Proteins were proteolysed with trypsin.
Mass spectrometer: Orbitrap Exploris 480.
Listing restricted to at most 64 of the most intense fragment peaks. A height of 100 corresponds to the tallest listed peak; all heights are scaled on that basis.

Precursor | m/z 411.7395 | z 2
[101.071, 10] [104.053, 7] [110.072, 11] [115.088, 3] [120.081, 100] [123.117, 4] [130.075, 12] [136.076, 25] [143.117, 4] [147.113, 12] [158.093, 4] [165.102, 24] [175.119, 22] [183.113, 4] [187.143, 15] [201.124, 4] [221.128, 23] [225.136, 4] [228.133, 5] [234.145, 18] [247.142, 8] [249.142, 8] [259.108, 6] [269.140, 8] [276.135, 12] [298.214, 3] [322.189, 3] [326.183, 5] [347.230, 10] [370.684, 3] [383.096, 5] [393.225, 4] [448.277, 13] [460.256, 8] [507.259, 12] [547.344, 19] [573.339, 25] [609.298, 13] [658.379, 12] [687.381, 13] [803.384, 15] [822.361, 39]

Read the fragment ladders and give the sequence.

Precursor m/z = 411.7395, charge = 2+, neutral mass = 821.464 Da.

y series from the C-terminal end, starting value H2O + H+ (19.018):
y1 147.113: +128.095 = K
y2 234.145: +87.032 = S
y3 347.230: +113.085 = L/I
y4 448.277: +101.047 = T
y5 547.344: +99.067 = V
MH+ - last y ion: 275.13 = tentatively F + Q, or K + M(+15.99), order unknown

Partial sequence: (275.13 Da)VTLSK. I and L are not distinguished.

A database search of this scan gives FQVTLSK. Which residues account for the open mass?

FQ weighs 275.127, for the gap of 275.13.
Peptide mass: 821.465 Da (calculated).

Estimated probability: 0.99
Fragment annotation: y1 +K 147.11, y2 +S 234.15, y3 +L 347.23, y4 +T 448.28, y5 +V 547.34, b2 +FQ 276.14, y6-NH3 658.38, b2-NH3 259.11, Imm-Q 101.07, Imm-F 120.08